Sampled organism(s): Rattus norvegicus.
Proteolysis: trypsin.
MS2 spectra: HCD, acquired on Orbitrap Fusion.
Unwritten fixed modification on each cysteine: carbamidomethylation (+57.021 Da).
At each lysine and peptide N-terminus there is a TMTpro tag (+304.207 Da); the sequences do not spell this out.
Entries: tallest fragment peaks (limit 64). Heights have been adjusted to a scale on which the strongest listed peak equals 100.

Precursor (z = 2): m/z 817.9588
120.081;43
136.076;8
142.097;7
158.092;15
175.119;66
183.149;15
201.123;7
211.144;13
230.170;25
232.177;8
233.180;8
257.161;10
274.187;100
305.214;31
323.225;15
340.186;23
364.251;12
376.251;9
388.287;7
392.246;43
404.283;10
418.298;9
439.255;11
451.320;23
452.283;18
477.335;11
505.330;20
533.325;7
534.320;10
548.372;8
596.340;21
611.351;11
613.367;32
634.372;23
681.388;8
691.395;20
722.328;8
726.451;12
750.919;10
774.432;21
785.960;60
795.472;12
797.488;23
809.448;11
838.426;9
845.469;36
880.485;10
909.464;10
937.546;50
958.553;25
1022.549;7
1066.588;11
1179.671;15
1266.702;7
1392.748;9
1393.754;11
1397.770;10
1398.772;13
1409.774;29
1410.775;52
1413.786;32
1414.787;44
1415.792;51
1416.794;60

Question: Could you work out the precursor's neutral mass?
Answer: 1633.903 Da, obtained as 2 × (m/z − 1.00728).

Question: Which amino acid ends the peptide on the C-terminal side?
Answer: Arginine, i.e. R.

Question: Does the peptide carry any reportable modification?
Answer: Yes. Modification entry: oxidation on M5.

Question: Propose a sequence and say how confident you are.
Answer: SLEGM[Oxidation]ALPLEVR
Probability: 0.99

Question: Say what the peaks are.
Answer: 175.119 [y1] | 274.187 [y2] | 613.367 [y5] | 726.451 [y6] | 797.488 [y7] | 392.246 [b1] | 505.330 [b2] | 634.372 [b3] | 691.395 [b4] | 838.426 [b5] | 909.464 [b6] | 1022.549 [b7] | 158.092 [y1-NH3] | 257.161 [y2-NH3] | 596.340 [y5-NH3] | 937.546 [y9-CH4SO] | 1066.588 [y10-CH4SO] | 1179.671 [y11-CH4SO] | 774.432 [b5-CH4SO] | 845.469 [b6-CH4SO] | 958.553 [b7-CH4SO] | 364.251 [a1] | 477.335 [a2] | 785.960 [precursor-CH4SO++] | 809.448 [precursor-NH3++] | 340.186 [PLE internal] | 439.255 [PLEV internal] | 305.214 [whole tag]